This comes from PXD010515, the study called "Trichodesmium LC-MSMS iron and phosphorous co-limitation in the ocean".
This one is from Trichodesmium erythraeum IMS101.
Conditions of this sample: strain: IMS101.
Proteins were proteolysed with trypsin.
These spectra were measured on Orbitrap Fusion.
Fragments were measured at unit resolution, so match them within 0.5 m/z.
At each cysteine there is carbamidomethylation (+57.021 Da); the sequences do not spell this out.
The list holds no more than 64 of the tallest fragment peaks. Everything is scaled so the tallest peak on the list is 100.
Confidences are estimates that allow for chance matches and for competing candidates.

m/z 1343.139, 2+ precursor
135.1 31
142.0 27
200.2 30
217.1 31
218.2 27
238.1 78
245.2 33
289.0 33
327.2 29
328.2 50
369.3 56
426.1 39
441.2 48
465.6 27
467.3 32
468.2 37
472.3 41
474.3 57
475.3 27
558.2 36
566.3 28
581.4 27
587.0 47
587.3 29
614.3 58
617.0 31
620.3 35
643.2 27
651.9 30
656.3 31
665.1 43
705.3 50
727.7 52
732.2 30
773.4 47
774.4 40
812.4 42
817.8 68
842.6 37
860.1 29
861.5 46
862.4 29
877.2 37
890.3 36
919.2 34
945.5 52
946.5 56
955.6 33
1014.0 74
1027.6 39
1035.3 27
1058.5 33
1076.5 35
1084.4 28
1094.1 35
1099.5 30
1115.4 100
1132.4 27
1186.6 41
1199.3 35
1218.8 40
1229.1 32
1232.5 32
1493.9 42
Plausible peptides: {"LPVSSNEDEDEELIGIGDEVAQQAK": "90%"}
PTMs: none
Backbone bonds with an ion: 6 of 24
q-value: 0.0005
Precursor neutral mass: 2684.263 Da
Residues whose order the peaks leave open: L1-D8, E9-I14, G17-D18, E19-A21, Q22-K25
Matched peaks: [(200.2, "y2-H2O"), (328.2, "y3-H2O"), (474.3, "y4"), (581.4, "b6-NH3"), (773.4, "y7"), (842.6, "b8"), (945.5, "y9"), (1058.5, "y10"), (1115.4, "y11")]